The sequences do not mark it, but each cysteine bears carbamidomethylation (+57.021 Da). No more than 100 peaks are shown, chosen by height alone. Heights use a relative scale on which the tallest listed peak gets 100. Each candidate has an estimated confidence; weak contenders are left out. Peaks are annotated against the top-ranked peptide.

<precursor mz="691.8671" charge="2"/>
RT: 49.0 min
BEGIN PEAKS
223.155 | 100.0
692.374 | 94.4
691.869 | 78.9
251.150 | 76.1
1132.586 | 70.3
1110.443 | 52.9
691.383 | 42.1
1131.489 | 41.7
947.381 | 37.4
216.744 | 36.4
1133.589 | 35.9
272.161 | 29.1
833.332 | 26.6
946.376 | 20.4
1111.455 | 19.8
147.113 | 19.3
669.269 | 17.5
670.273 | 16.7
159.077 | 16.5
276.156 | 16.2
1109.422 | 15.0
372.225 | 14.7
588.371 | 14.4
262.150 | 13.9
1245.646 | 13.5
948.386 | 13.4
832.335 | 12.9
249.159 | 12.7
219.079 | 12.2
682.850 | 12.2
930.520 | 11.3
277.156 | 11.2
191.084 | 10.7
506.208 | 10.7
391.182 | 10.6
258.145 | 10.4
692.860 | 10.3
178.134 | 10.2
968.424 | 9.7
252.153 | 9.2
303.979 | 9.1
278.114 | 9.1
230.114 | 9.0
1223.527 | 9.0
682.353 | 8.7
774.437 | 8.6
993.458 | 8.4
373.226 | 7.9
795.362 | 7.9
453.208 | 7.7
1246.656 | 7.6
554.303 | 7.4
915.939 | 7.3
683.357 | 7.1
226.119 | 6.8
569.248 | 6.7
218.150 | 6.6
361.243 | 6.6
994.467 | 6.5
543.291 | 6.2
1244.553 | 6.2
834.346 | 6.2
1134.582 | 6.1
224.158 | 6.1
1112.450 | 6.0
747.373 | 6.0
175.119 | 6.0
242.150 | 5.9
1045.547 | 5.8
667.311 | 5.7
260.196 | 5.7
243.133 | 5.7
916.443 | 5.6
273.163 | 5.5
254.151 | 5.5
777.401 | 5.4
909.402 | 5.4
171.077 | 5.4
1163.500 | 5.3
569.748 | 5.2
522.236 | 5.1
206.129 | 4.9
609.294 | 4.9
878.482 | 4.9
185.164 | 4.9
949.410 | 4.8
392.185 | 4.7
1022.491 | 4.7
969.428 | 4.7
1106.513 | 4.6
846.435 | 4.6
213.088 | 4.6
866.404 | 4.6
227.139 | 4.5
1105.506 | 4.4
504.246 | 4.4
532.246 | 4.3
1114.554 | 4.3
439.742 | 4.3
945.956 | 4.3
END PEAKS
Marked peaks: 147.113 [y1] | 260.196 [y2] | 361.243 [y3] | 588.371 [y6] | 774.437 [y8] | 930.520 [y10] | 1045.547 [y11] | 1132.586 [y12] | 1245.646 [y13] | 251.150 [b2] | 453.208 [b4] | 609.294 [b6] | 795.362 [b8] | 909.402 [b10] | 1022.491 [b11] | 1114.554 [y12-H2O] | 1105.506 [b12-H2O] | 223.155 [a2] | 682.850 [parent-H2O++] | 691.869 [parent++] | 224.158 [a2 13C] | 252.153 [b2 13C] | 683.357 [parent-H2O++ 13C] | 692.374 [parent++ 13C] | 1106.513 [b12-H2O 13C] | 1133.589 [y12 13C] | 1134.582 [y12 13C2] | 1246.656 [y13 13C]
Best candidate: HISDGVADGGLTLK
Match probability: 0.99
Modified residues: none; Formula: C59H99N17O21; Calculated monoisotopic mass: 1381.7201 Da; Precursor mass error: -0.4 ppm; Intensity explained: 44%; Cleavages seen: 10 of 13; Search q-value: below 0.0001; Protein: Mitochondrial Rho GTPase 1 (RHOT1, Q2HJF8); Species: Bos taurus; Measured neutral mass: 1381.720 Da
Further peaks fit a co-eluting peptide: TGLYNYYDDEK, charge 2, m/z 690.80; its peaks: 159.077 [b2] | 272.161 [b3] | 276.156 [y2] | 391.182 [y3] | 506.208 [y4] | 669.269 [y5] | 832.335 [y6] | 946.376 [y7]

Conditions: In terms of species, the sample is from Bos taurus. The digestion used trypsin. Setup: Q Exactive, HCD.